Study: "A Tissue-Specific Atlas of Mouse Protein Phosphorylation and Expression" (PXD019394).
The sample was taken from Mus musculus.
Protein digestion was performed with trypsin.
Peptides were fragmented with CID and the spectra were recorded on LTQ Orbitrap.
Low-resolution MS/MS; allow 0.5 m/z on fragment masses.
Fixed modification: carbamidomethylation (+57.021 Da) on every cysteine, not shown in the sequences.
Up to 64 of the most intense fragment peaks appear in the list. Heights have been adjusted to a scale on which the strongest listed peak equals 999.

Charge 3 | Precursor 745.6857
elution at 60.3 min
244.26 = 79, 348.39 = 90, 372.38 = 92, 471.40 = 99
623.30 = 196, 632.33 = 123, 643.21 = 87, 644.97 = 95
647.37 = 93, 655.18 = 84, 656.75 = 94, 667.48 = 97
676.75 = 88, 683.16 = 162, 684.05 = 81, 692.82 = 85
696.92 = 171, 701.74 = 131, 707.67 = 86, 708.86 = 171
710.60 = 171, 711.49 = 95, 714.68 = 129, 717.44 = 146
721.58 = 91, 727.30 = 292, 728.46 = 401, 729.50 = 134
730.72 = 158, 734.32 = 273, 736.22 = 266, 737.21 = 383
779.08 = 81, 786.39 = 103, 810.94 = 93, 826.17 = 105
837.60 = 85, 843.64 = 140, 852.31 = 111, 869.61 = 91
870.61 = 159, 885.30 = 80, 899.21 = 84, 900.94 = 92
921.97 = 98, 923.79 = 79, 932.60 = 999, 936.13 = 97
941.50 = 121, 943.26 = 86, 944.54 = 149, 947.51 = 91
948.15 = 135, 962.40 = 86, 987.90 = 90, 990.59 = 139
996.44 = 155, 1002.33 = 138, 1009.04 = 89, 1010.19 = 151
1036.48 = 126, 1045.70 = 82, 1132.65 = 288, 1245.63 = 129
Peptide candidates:
1. FAEPDSEENILFEENVQPK: 0.99
Modified residues: none
Monoisotopic mass: 2234.0379 Da
Precursor mass error: -1.2 ppm
Intensity explained: 33%
Backbone bonds with an ion: 12 of 18
From protein: Son of sevenless homolog 1 (Sos1, Q62245)
Species: Mus musculus
Measured neutral mass: 2234.035 Da
Ions assigned: 244.26 [y(2)]; 372.38 [y(3)]; 471.40 [y(4)]; 714.68 [y(6)]; 843.64 [y(7)]; 990.59 [y(8)]; 730.72 [y(12)++]; 944.54 [y(16)++]; 1009.04 [y(17)++]; 348.39 [b(3)]; 647.37 [b(6)]; 1132.65 [b(10)]; 1245.63 [b(11)]; 696.92 [b(12)++]; 826.17 [b(14)++]; 932.60 [b(16)++]; 923.79 [b(16)-H2O++]